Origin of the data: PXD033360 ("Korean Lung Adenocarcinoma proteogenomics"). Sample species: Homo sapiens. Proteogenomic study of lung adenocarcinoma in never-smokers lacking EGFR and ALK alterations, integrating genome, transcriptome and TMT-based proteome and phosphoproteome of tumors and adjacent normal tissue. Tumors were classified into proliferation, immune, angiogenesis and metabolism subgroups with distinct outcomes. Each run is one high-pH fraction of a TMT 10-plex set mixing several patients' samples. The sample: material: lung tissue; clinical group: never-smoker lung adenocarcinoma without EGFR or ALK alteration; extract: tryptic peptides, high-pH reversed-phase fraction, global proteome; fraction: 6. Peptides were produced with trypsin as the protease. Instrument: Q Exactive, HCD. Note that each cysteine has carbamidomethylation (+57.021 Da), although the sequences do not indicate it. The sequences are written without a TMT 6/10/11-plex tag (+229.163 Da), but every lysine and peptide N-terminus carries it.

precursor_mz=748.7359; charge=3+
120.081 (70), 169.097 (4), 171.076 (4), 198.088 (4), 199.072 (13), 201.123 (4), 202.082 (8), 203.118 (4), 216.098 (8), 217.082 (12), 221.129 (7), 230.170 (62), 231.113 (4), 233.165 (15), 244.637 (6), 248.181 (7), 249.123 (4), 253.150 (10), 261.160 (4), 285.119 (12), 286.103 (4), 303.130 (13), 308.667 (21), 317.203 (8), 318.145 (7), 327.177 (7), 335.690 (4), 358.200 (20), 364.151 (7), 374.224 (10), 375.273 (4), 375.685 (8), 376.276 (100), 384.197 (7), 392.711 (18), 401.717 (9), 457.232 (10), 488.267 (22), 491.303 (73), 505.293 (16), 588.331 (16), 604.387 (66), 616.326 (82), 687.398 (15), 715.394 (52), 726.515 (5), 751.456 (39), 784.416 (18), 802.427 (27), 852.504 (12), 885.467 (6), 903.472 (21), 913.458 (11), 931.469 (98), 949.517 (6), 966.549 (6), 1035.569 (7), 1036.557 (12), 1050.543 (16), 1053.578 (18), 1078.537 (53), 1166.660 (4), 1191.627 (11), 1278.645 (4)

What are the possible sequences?
SGNQVSEFISNTFLDK
ID confidence: confident
Alternatives: -

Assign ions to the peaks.
376.276 y_1, 491.303 y_2, 604.387 y_3, 751.456 y_4, 852.504 y_5, 966.549 y_6, 1053.578 y_7, 1166.660 y_8, 317.203 b_1, 374.224 b_2, 488.267 b_3, 616.326 b_4, 715.394 b_5, 802.427 b_6, 931.469 b_7, 1078.537 b_8, 1191.627 b_9, 1278.645 b_10, 949.517 y_6-NH3, 1035.569 y_7-H2O, 1036.557 y_7-NH3, 784.416 b_6-H2O, 913.458 b_7-H2O, 588.331 a_4, 687.398 a_5, 903.472 a_7, 1050.543 a_8, 198.088 int. NT-H2O, 199.072 int. SE-H2O, 201.123 int. IS, 202.082 int. SN, 216.098 int. NT, 217.082 int. SE, 221.129 int. TF-CO, 231.113 int. TF-H2O, 233.165 int. FI-CO, 249.123 int. TF, 261.160 int. FI, 285.119 int. SNT-H2O, 303.130 int. SNT, 364.151 int. SEF, 120.081 F immonium, 230.170 tag ion

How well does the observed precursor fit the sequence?
Expected m/z 748.7353; deviation +0.9 ppm.

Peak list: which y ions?
y1, y2, y3, y4, y5, y6, y7 and y8.

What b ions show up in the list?
b1, b2, b3, b4, b5, b6, b7, b8, b9 and b10.